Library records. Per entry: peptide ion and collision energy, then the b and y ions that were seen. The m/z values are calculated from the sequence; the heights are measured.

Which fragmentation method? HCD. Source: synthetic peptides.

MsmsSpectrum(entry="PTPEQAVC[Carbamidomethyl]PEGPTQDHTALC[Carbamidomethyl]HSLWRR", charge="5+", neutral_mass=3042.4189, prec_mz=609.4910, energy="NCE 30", ions=[(175.119, 140, "y1"), (199.108, 310, "b2"), (425.203, 110, "b4"), (479.582, 20, "y11³⁺"), (553.262, 290, "b5"), (564.298, 20, "y8²⁺"), (594.294, 40, "y14³⁺"), (599.817, 60, "y9²⁺"), (624.299, 759, "b6"), (626.644, 160, "y15³⁺"), (645.652, 470, "y16³⁺"), (650.341, 100, "y10²⁺"), (688.666, 90, "y17³⁺"), (718.870, 420, "y11²⁺"), (721.017, 999, "y18³⁺"), (723.367, 380, "b7"), (774.360, 130, "y19³⁺"), (776.383, 190, "y12²⁺"), (840.413, 120, "y13²⁺"), (883.398, 60, "b8"), (890.937, 110, "y14²⁺"), (939.463, 200, "y15²⁺"), (967.974, 509, "y16²⁺"), (1032.495, 180, "y17²⁺"), (1081.021, 50, "y18²⁺")])

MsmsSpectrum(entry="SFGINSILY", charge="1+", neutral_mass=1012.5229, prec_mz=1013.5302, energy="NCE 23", ions=[(292.129, 51, "b3"), (295.165, 25, "y2"), (405.213, 114, "b4"), (408.249, 13, "y3"), (495.281, 25, "y4"), (519.256, 266, "b5"), (606.288, 341, "b6"), (609.324, 139, "y5"), (719.372, 999, "b7"), (722.408, 25, "y6"), (779.430, 89, "y7"), (832.456, 683, "b8")])

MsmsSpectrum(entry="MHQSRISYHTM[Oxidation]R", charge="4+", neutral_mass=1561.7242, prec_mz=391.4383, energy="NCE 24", ions=[(175.119, 20, "y1"), (269.107, 210, "b2"), (280.634, 40, "y4²⁺"), (320.653, 20, "b5²⁺"), (322.154, 20, "y2"), (362.166, 10, "y5²⁺"), (380.850, 90, "b9³⁺"), (389.529, 70, "y9³⁺"), (414.533, 20, "b10³⁺"), (420.711, 40, "b7²⁺"), (423.202, 140, "y3"), (432.216, 400, "y10³⁺"), (477.902, 999, "y11³⁺"), (502.243, 90, "b8²⁺"), (583.790, 70, "y9²⁺"), (647.820, 90, "y10²⁺"), (840.414, 10, "b7")])

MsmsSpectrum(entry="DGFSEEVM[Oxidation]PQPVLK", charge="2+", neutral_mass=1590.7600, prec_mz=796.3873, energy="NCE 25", ions=[(147.113, 120, "y1"), (173.056, 10, "b2"), (260.197, 130, "y2"), (320.124, 180, "b3"), (359.265, 20, "y3"), (407.156, 100, "b4"), (456.318, 440, "y4"), (464.270, 20, "y8²⁺"), (528.792, 10, "y9²⁺"), (536.199, 60, "b5"), (584.377, 20, "y5"), (593.313, 10, "y10²⁺"), (636.829, 80, "y11²⁺"), (665.241, 170, "b6"), (681.429, 999, "y6"), (710.363, 50, "y12²⁺"), (764.310, 150, "b7"), (828.465, 559, "y7"), (911.345, 230, "b8"), (927.533, 400, "y8"), (1056.576, 330, "y9"), (1136.456, 80, "b10"), (1185.618, 170, "y10"), (1272.650, 240, "y11"), (1332.578, 40, "b12"), (1445.662, 40, "b13")])

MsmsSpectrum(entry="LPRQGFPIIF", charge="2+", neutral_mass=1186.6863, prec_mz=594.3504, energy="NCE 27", ions=[(166.086, 100, "y1"), (211.144, 70, "b2"), (279.170, 310, "y2"), (350.200, 50, "b6²⁺"), (367.245, 10, "b3"), (398.727, 549, "b7²⁺"), (455.269, 539, "b8²⁺"), (489.307, 90, "y4"), (511.811, 220, "b9²⁺"), (537.808, 10, "y9²⁺"), (699.394, 290, "b6"), (796.446, 80, "b7"), (909.531, 999, "b8"), (1022.615, 120, "b9"), (1074.609, 10, "y9")])

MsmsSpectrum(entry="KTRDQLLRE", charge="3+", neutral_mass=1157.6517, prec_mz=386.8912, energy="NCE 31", ions=[(148.060, 80, "y1"), (251.143, 10, "b4²⁺"), (304.162, 30, "y2"), (387.211, 300, "y6²⁺"), (417.246, 100, "y3"), (465.262, 80, "y7²⁺"), (515.786, 999, "y8²⁺"), (530.330, 40, "y4"), (658.388, 50, "y5"), (773.415, 20, "y6")])

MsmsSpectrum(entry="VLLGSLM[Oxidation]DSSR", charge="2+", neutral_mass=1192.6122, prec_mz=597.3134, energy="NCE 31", ions=[(175.119, 90, "y1"), (213.160, 929, "b2"), (262.151, 30, "y2"), (326.244, 60, "b3"), (349.183, 160, "y3"), (362.668, 40, "y6²⁺"), (383.265, 40, "b4"), (406.184, 90, "y7²⁺"), (434.695, 70, "y8²⁺"), (464.210, 140, "y4"), (470.297, 20, "b5"), (491.237, 310, "y9²⁺"), (547.779, 60, "y10²⁺"), (611.245, 330, "y5"), (724.329, 180, "y6"), (811.361, 250, "y7"), (868.383, 999, "y8"), (981.467, 819, "y9"), (1094.551, 70, "y10")])

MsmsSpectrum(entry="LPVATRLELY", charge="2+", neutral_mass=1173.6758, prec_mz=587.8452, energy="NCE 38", ions=[(182.081, 130, "y1"), (211.144, 150, "b2"), (295.165, 50, "y2"), (310.213, 20, "b3"), (381.250, 10, "b4"), (440.766, 40, "b8²⁺"), (531.303, 90, "y9²⁺"), (638.398, 30, "b6"), (693.393, 40, "y5"), (794.441, 180, "y6"), (865.478, 999, "y7"), (880.525, 160, "b8"), (964.546, 739, "y8"), (993.609, 20, "b9"), (1061.599, 280, "y9")])

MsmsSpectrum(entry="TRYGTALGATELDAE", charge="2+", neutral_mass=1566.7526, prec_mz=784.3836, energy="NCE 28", ions=[(148.060, 679, "y1"), (219.098, 829, "y2"), (258.156, 190, "b2"), (334.124, 280, "y3"), (382.208, 10, "b7²⁺"), (410.719, 80, "b8²⁺"), (421.219, 60, "b3"), (446.238, 160, "b9²⁺"), (447.209, 230, "y4"), (478.241, 60, "b4"), (496.762, 240, "b10²⁺"), (561.283, 400, "b11²⁺"), (576.251, 80, "y5"), (579.289, 170, "b5"), (617.825, 150, "b12²⁺"), (650.326, 400, "b6"), (675.338, 589, "b13²⁺"), (677.299, 90, "y6"), (710.857, 120, "b14²⁺"), (748.336, 20, "y7"), (763.410, 989, "b7"), (805.357, 70, "y8"), (820.431, 370, "b8"), (891.468, 889, "b9"), (918.441, 50, "y9"), (989.479, 20, "y10"), (992.516, 470, "b10"), (1121.559, 999, "b11"), (1147.548, 20, "y12"), (1234.643, 460, "b12"), (1310.611, 20, "y13"), (1349.670, 509, "b13"), (1420.707, 90, "b14")])

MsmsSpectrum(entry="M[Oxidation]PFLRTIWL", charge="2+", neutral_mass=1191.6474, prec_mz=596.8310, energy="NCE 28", ions=[(132.102, 210, "y1"), (245.095, 150, "b2"), (318.181, 549, "y2"), (381.702, 70, "b6²⁺"), (392.164, 110, "b3"), (438.244, 230, "b7²⁺"), (505.248, 40, "b4"), (523.313, 160, "y8²⁺"), (531.284, 340, "b8²⁺"), (661.349, 30, "b5"), (688.414, 190, "y5"), (762.397, 90, "b6"), (801.498, 310, "y6"), (875.481, 999, "b7"), (948.567, 480, "y7"), (1045.619, 410, "y8"), (1061.560, 210, "b8")])

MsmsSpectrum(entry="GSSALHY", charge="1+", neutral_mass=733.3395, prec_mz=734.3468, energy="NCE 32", ions=[(232.093, 10, "b3"), (303.130, 150, "b4"), (319.140, 999, "y2"), (416.214, 60, "b5"), (432.224, 120, "y3"), (503.261, 30, "y4"), (553.273, 340, "b6"), (590.293, 30, "y5")])

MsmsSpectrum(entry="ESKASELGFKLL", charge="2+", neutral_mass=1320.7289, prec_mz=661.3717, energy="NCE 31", ions=[(132.102, 127, "y1"), (217.082, 111, "b2"), (245.186, 904, "y2"), (345.177, 174, "b3"), (373.281, 698, "y3"), (416.214, 444, "b4"), (503.246, 143, "b5"), (520.349, 143, "y4"), (539.282, 143, "b10²⁺"), (553.334, 476, "y10²⁺"), (577.371, 396, "y5"), (595.824, 999, "b11²⁺"), (596.850, 396, "y11²⁺"), (632.289, 159, "b6"), (690.455, 270, "y6"), (745.373, 206, "b7"), (802.394, 206, "b8"), (819.497, 111, "y7"), (906.529, 507, "y8"), (949.463, 650, "b9"), (977.567, 539, "y9"), (1077.557, 428, "b10"), (1105.662, 95, "y10"), (1190.642, 32, "b11")])